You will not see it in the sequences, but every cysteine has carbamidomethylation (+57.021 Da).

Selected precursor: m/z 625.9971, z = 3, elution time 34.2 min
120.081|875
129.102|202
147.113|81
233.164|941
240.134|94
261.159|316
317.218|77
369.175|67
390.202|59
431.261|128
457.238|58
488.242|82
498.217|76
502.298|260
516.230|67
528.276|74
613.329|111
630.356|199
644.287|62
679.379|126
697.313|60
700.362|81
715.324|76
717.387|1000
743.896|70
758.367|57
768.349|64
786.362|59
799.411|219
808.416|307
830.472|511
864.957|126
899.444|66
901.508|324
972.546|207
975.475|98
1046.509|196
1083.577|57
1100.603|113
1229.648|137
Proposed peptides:
#1 FLEEKEQAALSQANGIK (confidence 0.99)
Formula: C82H134N22O28
Calculated mass: 1874.9738 Da
Mass error: -2.3 ppm
Explained intensity: 91%
Bonds covered: 15 of 16
Measured neutral mass: 1874.969 Da
Peak identities: imm. F = 120.081 | y1-H2O = 129.102 | y1 = 147.113 | a2 = 233.164 | b2 = 261.159 | y3 = 317.218 | b3 = 390.202 | y4 = 431.261 | int. KEQA = 457.238 | b8++ = 488.242 | y5 = 502.298 | int. EEKE = 516.230 | y6-NH3 = 613.329 | y6 = 630.356 | y13++ = 679.379 | y7-NH3 = 700.362 | y7 = 717.387 | y14++ = 743.896 | b6-H2O = 758.367 | y15-H2O++ = 799.411 | y15++ = 808.416 | y8 = 830.472 | y16++ = 864.957 | y9 = 901.508 | y10 = 972.546 | b8 = 975.475 | b9 = 1046.509 | y11-NH3 = 1083.577 | y11 = 1100.603 | y12 = 1229.648

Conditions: Sample organism: Homo sapiens. The technique used to fragment the peptides was HCD.